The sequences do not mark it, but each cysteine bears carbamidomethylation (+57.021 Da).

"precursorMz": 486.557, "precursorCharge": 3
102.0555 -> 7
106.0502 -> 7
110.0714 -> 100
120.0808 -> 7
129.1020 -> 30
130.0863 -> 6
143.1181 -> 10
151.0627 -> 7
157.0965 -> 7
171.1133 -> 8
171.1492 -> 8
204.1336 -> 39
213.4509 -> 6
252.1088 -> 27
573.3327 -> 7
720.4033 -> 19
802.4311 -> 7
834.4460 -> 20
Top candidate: TM(ox)DVDRYEIDGK 60%
Neutral mass: 1456.649 Da
Annotated peaks:
ion	m/z
y2	204.1336
y1-18	129.1020
y1-17	130.0863
immonium E	102.0555

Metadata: Taxon: Microbacterium sp. Proteins separated briefly by SDS-PAGE, excised as polyacrylamide bands, trypsin-digested; peptides analysed by nanoLC-MS/MS on a Q Exactive HF with a 180-min gradient. Recorded for this sample: strain: Viu2A. Proteolysis: trypsin. Acquisition was done on Q Exactive HF.